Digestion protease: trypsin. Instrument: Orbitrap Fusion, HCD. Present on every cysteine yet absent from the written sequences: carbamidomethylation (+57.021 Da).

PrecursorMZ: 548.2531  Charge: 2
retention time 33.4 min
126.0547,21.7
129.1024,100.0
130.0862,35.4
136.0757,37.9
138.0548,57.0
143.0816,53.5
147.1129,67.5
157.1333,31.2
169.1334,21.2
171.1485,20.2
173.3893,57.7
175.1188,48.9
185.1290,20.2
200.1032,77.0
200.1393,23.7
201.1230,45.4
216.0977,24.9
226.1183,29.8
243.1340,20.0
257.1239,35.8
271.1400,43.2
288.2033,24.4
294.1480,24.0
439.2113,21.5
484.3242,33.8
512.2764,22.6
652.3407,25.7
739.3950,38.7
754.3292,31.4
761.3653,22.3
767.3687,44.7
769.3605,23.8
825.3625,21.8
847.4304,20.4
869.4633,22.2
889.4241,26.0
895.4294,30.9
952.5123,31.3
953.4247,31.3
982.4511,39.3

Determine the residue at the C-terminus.
Residue: lysine (K).

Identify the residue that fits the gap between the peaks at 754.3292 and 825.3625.
Taking the difference yields 71.0333, in agreement with alanine (A), residue mass 71.0371.

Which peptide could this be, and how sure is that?
(+43.01)-VGAATETEM(+15.99)K
Probability correct: 0.90

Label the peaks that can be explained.
147.1129 y1 +K, 294.1480 y2 +M(+15.99), 754.3292 y6, 825.3625 y7 +A, 953.4247 y9 +GA, 143.0816 b1 +(+43.01)-V, 200.1032 b2 +G, 271.1400 b3 +A, 129.1024 y1-H2O, 130.0862 y1-NH3, 761.3653 y7-CH4SO, 889.4241 y9-CH4SO

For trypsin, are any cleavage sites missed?
No site was missed.

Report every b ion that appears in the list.
b1, b2 and b3.

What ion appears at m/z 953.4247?
m/z 953.4247 is y9: the last 9 residues (GAATETEMK), charge 1+.

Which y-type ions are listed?
y1, y2, y6, y7 and y9.